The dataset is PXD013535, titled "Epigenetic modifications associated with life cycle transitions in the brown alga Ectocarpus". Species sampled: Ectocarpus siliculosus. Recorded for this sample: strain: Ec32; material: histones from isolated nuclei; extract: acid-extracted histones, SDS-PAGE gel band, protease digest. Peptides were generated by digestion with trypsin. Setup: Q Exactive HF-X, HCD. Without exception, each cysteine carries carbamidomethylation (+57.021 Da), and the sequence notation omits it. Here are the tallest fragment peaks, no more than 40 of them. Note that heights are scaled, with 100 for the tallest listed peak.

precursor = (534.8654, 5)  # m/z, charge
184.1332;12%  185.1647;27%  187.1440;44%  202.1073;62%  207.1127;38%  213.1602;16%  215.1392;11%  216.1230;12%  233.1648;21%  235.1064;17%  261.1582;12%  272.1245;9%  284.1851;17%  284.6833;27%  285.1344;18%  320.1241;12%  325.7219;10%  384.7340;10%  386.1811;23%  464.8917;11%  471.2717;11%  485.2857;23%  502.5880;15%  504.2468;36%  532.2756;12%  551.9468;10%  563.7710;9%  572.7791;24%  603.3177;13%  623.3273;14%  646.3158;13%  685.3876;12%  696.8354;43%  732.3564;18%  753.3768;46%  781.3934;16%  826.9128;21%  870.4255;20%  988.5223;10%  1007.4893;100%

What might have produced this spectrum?
- IVGDFAEAGASFITFHPEASPHVDR - confident, 99%

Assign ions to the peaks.
y5 (623.3273) | y7 (781.3934) | y9 (1007.4893) | y9(2+) (504.2468) | y10(2+) (572.7791) | y11(2+) (646.3158) | y12(2+) (696.8354) | y12(3+) (464.8917) | y13(2+) (753.3768) | y13(3+) (502.5880) | y14(2+) (826.9128) | y15(2+) (870.4255) | b2 (213.1602) | b5 (532.2756) | b6 (603.3177) | b7 (732.3564) | y10-18(2+) (563.7710) | a2 (185.1647) | internal IT-28 (187.1440) | internal SF-28 (207.1127) | internal IT (215.1392) | internal FI-28 (233.1648) | internal SF (235.1064) | internal FI (261.1582) | internal VGD (272.1245) | internal FH (285.1344) | internal GDF (320.1241) | internal TFH (386.1811)

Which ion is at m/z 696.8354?
At m/z 696.8354 the ion is y12(2+), which denotes the last 12 residues (TFHPEASPHVDR), charge 2+.

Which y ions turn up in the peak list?
y5, y7, y9, y10, y11, y12, y13, y14 and y15.

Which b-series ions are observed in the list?
b2, b5, b6 and b7.

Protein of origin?
Ribulose-phosphate 3-epimerase (RPE, D8LBH8), residues 124 to 148.